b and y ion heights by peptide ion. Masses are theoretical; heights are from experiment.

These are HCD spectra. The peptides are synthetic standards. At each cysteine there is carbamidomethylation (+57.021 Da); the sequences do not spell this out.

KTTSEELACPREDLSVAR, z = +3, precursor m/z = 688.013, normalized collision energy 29
175.119 : 19 "y1" | 230.150 : 8 "b2"
331.198 : 3 "b3" | 521.786 : 5 "y9^2"
545.341 : 16 "y5" | 547.272 : 3 "b5"
601.801 : 8 "y10^2" | 637.314 : 14 "b11^2"
693.862 : 21 "y12^2" | 758.383 : 23 "y13^2"
759.349 : 8 "b13^2" | 789.399 : 3 "b7"
822.904 : 17 "y14^2" | 860.436 : 3 "b8"
866.420 : 37 "y15^2" | 908.941 : 4 "b16^2"
916.944 : 94 "y16^2" | 944.459 : 2 "b17^2"
967.468 : 100 "y17^2"

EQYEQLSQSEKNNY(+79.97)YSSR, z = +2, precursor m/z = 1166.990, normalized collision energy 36
175.119 : 23 "y1" | 258.108 : 100 "b2"
262.151 : 18 "y2" | 349.183 : 34 "y3"
421.172 : 78 "b3" | 512.246 : 36 "y4"
550.214 : 16 "b4" | 664.269 : 4 "y10^2"
678.273 : 7 "b5" | 755.276 : 22 "y5"
771.815 : 10 "y12^2" | 791.357 : 9 "b6"
828.357 : 7 "y13^2" | 869.319 : 34 "y6"
956.907 : 2 "y15^2" | 983.362 : 50 "y7"
1038.439 : 4 "y16^2" | 1111.457 : 33 "y8"
1240.499 : 9 "y9" | 1327.531 : 35 "y10"
1542.622 : 27 "y12" | 1655.706 : 5 "y13"

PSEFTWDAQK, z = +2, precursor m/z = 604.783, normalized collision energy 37
147.113 : 39 "y1" | 185.092 : 82 "b2"
275.171 : 35 "y2" | 314.135 : 55 "b3"
346.208 : 100 "y3" | 461.235 : 72 "y4"
562.251 : 11 "b5" | 647.315 : 57 "y5"
748.362 : 60 "y6" | 863.357 : 15 "b7"
895.431 : 47 "y7" | 1024.473 : 25 "y8"
1111.505 : 70 "y9"

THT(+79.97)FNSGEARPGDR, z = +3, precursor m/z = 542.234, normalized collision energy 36
174.087 : 3 "y3^2" | 175.119 : 57 "y1"
239.114 : 100 "b2" | 336.183 : 43 "y6^2"
420.128 : 3 "b3" | 429.215 : 4 "y8^2"
444.220 : 45 "y4" | 472.731 : 9 "y9^2"
529.752 : 26 "y10^2" | 603.286 : 87 "y11^2"

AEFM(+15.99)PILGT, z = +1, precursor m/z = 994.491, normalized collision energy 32
120.066 : 2 "y1" | 201.087 : 26 "b2"
290.171 : 17 "y3" | 348.155 : 100 "b3"
403.255 : 2 "y4" | 495.191 : 93 "b4"
500.308 : 95 "y5" | 592.244 : 13 "b5"
647.343 : 5 "y6" | 705.328 : 29 "b6"
818.412 : 10 "b7" | 875.433 : 4 "b8"

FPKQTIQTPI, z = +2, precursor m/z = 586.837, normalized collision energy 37
132.102 : 1 "y1" | 229.155 : 100 "y2"
245.128 : 3 "b2" | 330.202 : 7 "y3"
358.211 : 1 "b6^2" | 373.223 : 3 "b3"
422.240 : 1 "b7^2" | 501.282 : 4 "b4"
602.330 : 7 "b5" | 715.414 : 7 "b6"
843.472 : 4 "b7" | 944.520 : 4 "b8"

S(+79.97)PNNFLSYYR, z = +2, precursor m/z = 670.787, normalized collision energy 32
175.119 : 11 "y1" | 265.058 : 3 "b2"
338.182 : 11 "y2" | 379.101 : 1 "b3"
493.144 : 2 "b4" | 501.246 : 14 "y3"
587.288 : 9 "y9^2" | 588.278 : 56 "y4"
640.213 : 2 "b5" | 701.362 : 49 "y5"
848.430 : 30 "y6" | 962.473 : 100 "y7"
1076.516 : 13 "y8" | 1173.569 : 2 "y9"